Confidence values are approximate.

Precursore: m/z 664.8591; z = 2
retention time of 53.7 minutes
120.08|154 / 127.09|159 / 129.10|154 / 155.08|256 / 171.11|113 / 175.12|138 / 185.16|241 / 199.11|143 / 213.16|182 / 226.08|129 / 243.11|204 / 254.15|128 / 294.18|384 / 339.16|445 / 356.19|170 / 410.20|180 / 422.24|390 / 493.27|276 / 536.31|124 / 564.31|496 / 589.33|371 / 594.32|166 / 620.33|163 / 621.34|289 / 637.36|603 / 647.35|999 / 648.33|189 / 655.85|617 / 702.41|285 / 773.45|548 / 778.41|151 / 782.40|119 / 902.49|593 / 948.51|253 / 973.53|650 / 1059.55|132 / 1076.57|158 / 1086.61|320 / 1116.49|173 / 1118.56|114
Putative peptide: QNLAEAITLAER, 0.99
Mods: none; Molecular formula: C56H97N17O20; Monoisotopic mass: 1327.7096 Da; Mass error: -4.5 ppm; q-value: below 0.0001; Protein match: Golgin subfamily A member 5 (GOLGA5, Q8TBA6); Position in protein: 387-398
Peak assignments: 973.53 y9 | 655.85 parent-H2O(2+) | 902.49 y8 | 773.45 y7 | 339.16 b3-NH3 | 589.33 y5 | 1086.61 y10 | 702.41 y6 | 243.11 b2 | 410.20 b4-NH3 | 356.19 b3 | 175.12 y1 | 226.08 b2-NH3

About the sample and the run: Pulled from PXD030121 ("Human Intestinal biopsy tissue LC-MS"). The sample is from Homo sapiens. The sample: material: colon biopsy tissue; clinical group: severe ulcerative colitis; treatment: none (no infliximab history). Digest: trypsin. The mass spectrometer used was Orbitrap Exploris 480, with HCD as the fragmentation method.